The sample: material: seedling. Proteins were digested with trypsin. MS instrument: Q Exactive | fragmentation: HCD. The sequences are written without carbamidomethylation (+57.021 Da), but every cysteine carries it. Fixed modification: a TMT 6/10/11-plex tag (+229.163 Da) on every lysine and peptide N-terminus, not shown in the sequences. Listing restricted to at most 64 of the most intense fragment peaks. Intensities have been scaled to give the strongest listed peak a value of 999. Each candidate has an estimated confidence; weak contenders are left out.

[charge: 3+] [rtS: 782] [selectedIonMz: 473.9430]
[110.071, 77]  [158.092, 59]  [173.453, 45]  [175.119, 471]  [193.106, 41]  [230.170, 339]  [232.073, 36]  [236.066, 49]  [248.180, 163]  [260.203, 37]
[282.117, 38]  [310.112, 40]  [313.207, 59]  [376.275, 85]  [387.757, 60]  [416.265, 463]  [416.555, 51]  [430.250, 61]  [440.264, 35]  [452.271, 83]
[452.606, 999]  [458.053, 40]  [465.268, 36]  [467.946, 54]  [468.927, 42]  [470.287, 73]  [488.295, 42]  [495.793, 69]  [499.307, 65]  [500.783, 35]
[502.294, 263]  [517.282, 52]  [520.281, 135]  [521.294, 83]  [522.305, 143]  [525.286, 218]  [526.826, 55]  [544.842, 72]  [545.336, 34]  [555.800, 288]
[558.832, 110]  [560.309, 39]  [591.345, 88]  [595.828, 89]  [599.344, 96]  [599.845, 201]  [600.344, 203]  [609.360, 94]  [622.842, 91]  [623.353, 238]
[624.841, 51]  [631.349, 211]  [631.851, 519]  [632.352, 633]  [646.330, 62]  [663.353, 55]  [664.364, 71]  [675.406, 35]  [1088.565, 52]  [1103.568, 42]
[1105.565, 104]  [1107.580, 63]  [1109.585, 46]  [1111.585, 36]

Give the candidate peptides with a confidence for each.
AESEKLER 0.99

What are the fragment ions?
y1-NH3 = 158.09, y1 = 175.12, cleaved tag = 230.17, y4^2+ = 387.76, b2 = 430.25, y5^2+ = 452.27, p-H2O^3+ = 467.95, y6^2+ = 495.79, b5^2+ = 502.29, b3 = 517.28, b6^2+ = 558.83, y7^2+ = 560.31, b7^2+ = 623.35, b4 = 646.33